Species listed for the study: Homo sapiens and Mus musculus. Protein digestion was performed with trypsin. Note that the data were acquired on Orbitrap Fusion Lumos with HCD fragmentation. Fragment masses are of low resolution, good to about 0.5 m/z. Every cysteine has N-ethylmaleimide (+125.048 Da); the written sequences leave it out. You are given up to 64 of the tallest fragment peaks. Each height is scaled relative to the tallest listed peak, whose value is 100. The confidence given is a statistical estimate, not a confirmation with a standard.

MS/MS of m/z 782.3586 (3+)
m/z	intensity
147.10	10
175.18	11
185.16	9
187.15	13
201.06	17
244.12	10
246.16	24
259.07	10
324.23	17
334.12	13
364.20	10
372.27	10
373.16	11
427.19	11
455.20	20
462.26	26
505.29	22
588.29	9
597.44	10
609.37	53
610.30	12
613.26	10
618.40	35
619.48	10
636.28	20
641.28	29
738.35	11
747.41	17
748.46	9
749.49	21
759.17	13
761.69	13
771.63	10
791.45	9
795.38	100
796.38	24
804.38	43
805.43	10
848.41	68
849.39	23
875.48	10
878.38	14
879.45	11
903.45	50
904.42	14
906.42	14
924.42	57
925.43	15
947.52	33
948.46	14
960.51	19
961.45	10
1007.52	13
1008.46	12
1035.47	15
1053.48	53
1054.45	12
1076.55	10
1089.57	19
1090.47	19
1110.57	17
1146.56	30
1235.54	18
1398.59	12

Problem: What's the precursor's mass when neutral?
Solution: 2344.054 Da, from (m/z − 1.00728) × 3.

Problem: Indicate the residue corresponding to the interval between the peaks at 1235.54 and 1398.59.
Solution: The spacing comes out at 163.05. That corresponds to tyrosine (Y), residue mass 163.06.

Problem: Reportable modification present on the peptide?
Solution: No, none.

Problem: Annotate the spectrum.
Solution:
147.10  y1
324.23  b3
372.27  y3-H2O
505.29  y4
609.37  b11-H2O++
618.40  y5 or b11++
636.28  b7
747.41  y6
748.46  y6 M+1
749.49  b8 or b13++
848.41  y7
849.39  y7 M+1
878.38  b9
947.52  y8
948.46  y8 M+1
1007.52  b10
1110.57  y9
1235.54  b11
1398.59  b12

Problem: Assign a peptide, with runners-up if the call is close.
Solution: VHSPSGALEECYVTEIDQDK
Confidence: 0.99